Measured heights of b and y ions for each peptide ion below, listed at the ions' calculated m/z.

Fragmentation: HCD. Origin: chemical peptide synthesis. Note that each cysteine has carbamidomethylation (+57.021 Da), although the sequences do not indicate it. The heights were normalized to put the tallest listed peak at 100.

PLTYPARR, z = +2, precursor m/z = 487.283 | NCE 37
	175.119 = 100 = y1
	211.144 = 33 = b2
	499.310 = 29 = y4
	763.421 = 24 = y6
	312.192 = 19 = b3
	438.756 = 16 = y7++
	662.373 = 10 = y5
	250.159 = 8 = y4++
	876.505 = 7 = y7
	382.214 = 7 = y6++
	331.690 = 6 = y5++
	799.446 = 6 = b7
	475.255 = 2 = b4
	402.257 = 2 = y3

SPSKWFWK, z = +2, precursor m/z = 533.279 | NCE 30
	489.763 = 100 = y7++
	881.467 = 56 = y6
	147.113 = 40 = y1
	666.340 = 36 = y4
	185.092 = 35 = b2
	333.192 = 30 = y2
	733.367 = 21 = b6
	794.435 = 19 = y5
	441.237 = 19 = y6++
	919.446 = 18 = b7
	480.261 = 18 = y3
	586.298 = 10 = b5
	400.219 = 10 = b4
	272.124 = 7 = b3
	978.520 = 4 = y7
	460.227 = 4 = b7++
	397.721 = 3 = y5++

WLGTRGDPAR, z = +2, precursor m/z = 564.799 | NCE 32
	343.209 = 100 = y3
	786.389 = 90 = b7
	175.119 = 20 = y1
	954.479 = 6 = b9
	300.171 = 2 = b2
	515.257 = 2 = y5
	614.341 = 2 = b5
	246.156 = 1 = y2
	442.225 = 1 = b8++
	386.707 = 1 = y7++
	415.217 = 1 = y8++
	471.759 = 1 = y9++
	671.358 = 1 = y6
	671.362 = 1 = b6

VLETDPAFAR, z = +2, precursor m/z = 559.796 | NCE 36
	561.314 = 100 = y5
	906.432 = 28 = y8
	213.160 = 16 = b2
	777.389 = 15 = y7
	281.161 = 6 = y5++
	676.341 = 5 = y6
	175.119 = 5 = y1
	1019.516 = 4 = y9
	393.224 = 3 = y3
	246.156 = 3 = y2
	464.262 = 3 = y4
	342.202 = 2 = b3

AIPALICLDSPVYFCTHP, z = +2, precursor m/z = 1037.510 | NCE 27
	945.450 = 100 = y16++
	282.181 = 83 = b3
	1495.634 = 79 = y12
	466.302 = 53 = b5
	1107.493 = 46 = y9
	1222.520 = 45 = y10
	1020.461 = 41 = y8
	353.218 = 38 = b4
	1335.604 = 32 = y11
	1608.719 = 31 = y13
	661.276 = 22 = y5
	579.386 = 21 = b6
	824.340 = 20 = y6
	514.208 = 17 = y4
	739.417 = 15 = b7
	253.130 = 8 = y2
	1721.803 = 8 = y14
	852.501 = 6 = b8
	1889.892 = 5 = y16
	354.177 = 5 = y3
	185.128 = 5 = b2
	923.408 = 4 = y7
	1054.560 = 4 = b10
	896.923 = 3 = y15++
	967.528 = 3 = b9
	861.405 = 3 = y14++
	748.321 = 2 = y12++
	1792.840 = 2 = y15
	804.863 = 2 = y13++
	1250.681 = 1 = b12

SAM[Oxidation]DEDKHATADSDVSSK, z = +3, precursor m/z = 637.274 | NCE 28
	876.373 = 100 = y16++
	909.416 = 81 = y9
	802.855 = 76 = y15++
	501.203 = 75 = b9++
	465.685 = 66 = b8++
	745.789 = 63 = b14++
	551.727 = 51 = b10++
	808.368 = 47 = y8
	159.076 = 46 = b2
	737.331 = 45 = y7
	980.453 = 44 = y10
	420.245 = 44 = y4
	623.307 = 42 = y12++
	644.759 = 42 = b12++
	622.304 = 35 = y6
	234.145 = 24 = y2
	559.260 = 24 = y11++
	587.246 = 19 = b11++
	147.113 = 16 = y1